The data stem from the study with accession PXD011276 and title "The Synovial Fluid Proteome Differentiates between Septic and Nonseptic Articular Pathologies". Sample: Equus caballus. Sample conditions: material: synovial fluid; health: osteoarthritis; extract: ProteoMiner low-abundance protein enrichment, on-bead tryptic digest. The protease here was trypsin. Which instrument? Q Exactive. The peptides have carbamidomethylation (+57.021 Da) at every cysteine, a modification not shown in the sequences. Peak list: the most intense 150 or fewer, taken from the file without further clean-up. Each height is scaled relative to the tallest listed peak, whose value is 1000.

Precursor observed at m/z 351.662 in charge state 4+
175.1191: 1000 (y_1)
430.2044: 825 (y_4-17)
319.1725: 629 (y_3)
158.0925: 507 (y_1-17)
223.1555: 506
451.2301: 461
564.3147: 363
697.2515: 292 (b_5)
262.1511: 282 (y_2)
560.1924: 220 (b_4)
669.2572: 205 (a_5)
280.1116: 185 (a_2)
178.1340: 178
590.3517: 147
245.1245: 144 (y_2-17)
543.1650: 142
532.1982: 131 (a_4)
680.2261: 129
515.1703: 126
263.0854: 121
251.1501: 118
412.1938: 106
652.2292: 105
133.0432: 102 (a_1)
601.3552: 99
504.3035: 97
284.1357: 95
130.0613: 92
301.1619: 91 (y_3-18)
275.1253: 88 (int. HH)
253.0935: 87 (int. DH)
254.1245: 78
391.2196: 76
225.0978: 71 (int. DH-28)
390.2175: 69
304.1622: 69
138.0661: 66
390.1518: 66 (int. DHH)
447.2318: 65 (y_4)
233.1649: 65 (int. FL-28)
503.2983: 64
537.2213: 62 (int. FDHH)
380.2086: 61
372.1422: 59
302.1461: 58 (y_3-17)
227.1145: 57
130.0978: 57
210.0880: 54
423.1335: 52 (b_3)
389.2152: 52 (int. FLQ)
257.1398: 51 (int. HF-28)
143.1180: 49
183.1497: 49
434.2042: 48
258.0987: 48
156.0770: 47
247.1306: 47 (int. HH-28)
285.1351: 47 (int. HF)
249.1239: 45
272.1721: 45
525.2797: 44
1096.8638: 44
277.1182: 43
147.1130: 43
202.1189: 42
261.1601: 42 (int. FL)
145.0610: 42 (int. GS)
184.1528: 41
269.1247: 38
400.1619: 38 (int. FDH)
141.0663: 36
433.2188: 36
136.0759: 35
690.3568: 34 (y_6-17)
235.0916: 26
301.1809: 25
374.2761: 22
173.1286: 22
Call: CFDHHFLQGSR 0.99
Modified residues: only the fixed ones
Formula: C61H86N20O17S
Monoisotopic mass: 1402.6201 Da
Explained intensity: 56%
Cleavages seen: 7 of 10
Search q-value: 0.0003
Protein: Coagulation factor XIII B chain (F13B, A0A9L0S2P1)
Protein positions: 608-618
Precursor neutral mass: 1402.619 Da